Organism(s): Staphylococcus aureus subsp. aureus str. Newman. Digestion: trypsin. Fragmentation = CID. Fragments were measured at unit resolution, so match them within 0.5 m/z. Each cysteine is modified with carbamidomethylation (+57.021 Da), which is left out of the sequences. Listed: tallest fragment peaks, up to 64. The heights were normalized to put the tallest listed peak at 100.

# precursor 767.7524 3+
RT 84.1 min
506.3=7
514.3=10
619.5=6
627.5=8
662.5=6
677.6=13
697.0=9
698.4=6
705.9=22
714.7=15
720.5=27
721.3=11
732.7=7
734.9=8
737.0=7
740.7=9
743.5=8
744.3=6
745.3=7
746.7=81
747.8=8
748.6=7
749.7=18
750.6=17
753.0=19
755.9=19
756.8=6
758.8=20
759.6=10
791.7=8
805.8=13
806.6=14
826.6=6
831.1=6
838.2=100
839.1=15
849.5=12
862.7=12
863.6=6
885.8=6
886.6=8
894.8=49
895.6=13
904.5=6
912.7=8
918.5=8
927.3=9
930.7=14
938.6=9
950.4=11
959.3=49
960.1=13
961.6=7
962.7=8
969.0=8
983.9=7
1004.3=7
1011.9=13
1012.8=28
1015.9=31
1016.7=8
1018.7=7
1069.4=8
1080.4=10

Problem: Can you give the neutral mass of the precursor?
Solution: The neutral mass is 2300.235 Da, from (m/z − 1.00728) × 3.

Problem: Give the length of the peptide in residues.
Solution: Length: 20 residues.

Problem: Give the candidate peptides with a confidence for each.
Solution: AAELELPLTKEEKETLIAM(+15.99)R - near certain, 99%

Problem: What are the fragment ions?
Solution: 506.3: y4 | 514.3: b5 | 619.5: y5 | 627.5: b6 | 677.6: y17+++ | 720.5: y6 | 791.7: b14++ | 838.2: y14++ | 849.5: y7 | 894.8: y15++ | 938.6: b9 | 959.3: y16++ | 1015.9: y17++ | 1080.4: y18++